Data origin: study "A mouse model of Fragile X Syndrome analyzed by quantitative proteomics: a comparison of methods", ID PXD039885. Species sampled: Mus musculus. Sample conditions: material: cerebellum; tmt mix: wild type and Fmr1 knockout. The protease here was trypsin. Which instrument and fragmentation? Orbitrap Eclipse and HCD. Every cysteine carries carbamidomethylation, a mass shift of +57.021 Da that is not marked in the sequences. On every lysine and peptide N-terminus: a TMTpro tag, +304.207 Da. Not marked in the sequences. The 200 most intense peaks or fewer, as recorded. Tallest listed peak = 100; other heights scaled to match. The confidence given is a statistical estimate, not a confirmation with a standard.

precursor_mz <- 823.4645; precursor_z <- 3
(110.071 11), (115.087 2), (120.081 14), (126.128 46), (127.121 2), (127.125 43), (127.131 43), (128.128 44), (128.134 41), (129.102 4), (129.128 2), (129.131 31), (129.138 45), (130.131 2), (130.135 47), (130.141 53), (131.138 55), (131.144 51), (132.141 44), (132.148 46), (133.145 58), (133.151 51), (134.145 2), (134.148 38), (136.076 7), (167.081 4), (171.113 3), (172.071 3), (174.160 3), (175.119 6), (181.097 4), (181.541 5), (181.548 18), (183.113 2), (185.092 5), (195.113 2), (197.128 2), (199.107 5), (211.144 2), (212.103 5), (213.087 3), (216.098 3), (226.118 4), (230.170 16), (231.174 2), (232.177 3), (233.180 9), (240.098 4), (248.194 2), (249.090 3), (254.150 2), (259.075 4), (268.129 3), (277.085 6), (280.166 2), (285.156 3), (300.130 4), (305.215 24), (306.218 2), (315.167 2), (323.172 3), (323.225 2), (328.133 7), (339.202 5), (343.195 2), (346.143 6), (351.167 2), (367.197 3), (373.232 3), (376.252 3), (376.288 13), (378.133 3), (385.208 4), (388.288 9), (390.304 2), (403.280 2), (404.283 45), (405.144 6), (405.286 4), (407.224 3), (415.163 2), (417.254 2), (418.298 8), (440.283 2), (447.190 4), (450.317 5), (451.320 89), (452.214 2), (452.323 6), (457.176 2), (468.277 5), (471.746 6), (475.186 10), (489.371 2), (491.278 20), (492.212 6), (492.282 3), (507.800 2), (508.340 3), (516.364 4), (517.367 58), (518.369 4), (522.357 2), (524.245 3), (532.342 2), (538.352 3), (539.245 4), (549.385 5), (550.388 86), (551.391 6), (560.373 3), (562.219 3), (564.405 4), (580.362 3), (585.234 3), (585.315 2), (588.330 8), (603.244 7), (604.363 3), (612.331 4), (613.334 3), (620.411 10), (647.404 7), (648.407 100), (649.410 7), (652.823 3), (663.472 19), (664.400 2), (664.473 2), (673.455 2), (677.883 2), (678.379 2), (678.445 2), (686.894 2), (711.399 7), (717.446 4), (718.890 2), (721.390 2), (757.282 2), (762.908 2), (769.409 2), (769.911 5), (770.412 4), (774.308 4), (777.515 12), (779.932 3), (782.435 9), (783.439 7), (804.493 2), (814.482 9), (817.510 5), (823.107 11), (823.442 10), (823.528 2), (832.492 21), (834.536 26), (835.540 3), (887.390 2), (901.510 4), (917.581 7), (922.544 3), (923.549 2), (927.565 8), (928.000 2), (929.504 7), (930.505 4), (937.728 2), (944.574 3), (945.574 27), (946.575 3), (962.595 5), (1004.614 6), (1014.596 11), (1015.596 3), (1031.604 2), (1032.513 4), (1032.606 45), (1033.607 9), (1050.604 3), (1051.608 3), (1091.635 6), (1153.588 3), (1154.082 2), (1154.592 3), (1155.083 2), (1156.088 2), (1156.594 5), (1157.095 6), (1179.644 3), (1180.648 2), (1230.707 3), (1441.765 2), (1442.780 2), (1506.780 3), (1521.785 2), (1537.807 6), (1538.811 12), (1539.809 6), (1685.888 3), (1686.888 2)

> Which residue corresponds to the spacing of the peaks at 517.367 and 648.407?
gap=131.040; residue=methionine (M); residue mass=131.040

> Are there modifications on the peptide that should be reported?
Affirmative: oxidation on M10.

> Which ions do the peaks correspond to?
126.13 (reporter), 127.12 (reporter), 127.13 (reporter), 127.13 (reporter), 128.13 (reporter), 128.13 (reporter), 129.13 (reporter), 129.13 (reporter), 129.14 (reporter), 130.13 (reporter), 130.14 (reporter), 130.14 (reporter), 131.14 (reporter), 131.14 (reporter), 132.14 (reporter), 132.15 (reporter), 133.15 (reporter), 133.15 (reporter), 134.15 (reporter), 134.15 (reporter), 167.08 (internal PS-H2O), 171.11 (internal PT-CO), 172.07 (internal GN), 181.10 (internal PT-H2O), 185.09 (internal PS), 199.11 (internal PT), 249.09 (internal TM[Oxidation]), 259.08 (internal M[Oxidation]E-H2O), 277.09 (internal M[Oxidation]E), 285.16 (internal GNI), 300.13 (internal QGN), 305.22 (tag ion), 306.22 (tag ion 13C), 328.13 (internal PTM[Oxidation]-H2O), 346.14 (internal PTM[Oxidation]), 376.29 (a1), 378.13 (internal TM[Oxidation]E), 385.21 (internal PSLS), 404.28 (b1), 405.14 (internal M[Oxidation]EQ), 405.29 (b1 13C), 451.32 (y1), 452.32 (y1 13C), 475.19 (internal PTM[Oxidation]E), 489.37 (a2), 517.37 (b2), 518.37 (b2 13C), 550.39 (y2), 551.39 (y2 13C), 603.24 (internal PTM[Oxidation]EQ), 620.41 (a3), 648.41 (b3), 649.41 (b3 13C), 663.47 (y3), 664.47 (y3 13C), 686.89 (y10-CH4SO²⁺), 718.89 (y10²⁺), 777.52 (y4), 804.49 (a5), 814.48 (b5-H2O), 817.51 (y5-NH3), 832.49 (b5), 834.54 (y5), 835.54 (y5 13C), 917.58 (a6), 927.57 (b6-H2O), 945.57 (b6), 946.58 (b6 13C), 962.60 (y6), 1004.61 (a7), 1014.60 (b7-H2O), 1015.60 (b7-H2O 13C), 1032.61 (b7), 1033.61 (b7 13C), 1091.64 (y7), 1230.71 (b9), 1442.78 (b11-CH4SO), 1506.78 (b11)

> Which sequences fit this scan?
VLMPSLSPTM[Oxidation]EQGNIVK (firm, 99%)

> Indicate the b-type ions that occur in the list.
b1, b2, b3, b5, b6, b7, b9 and b11.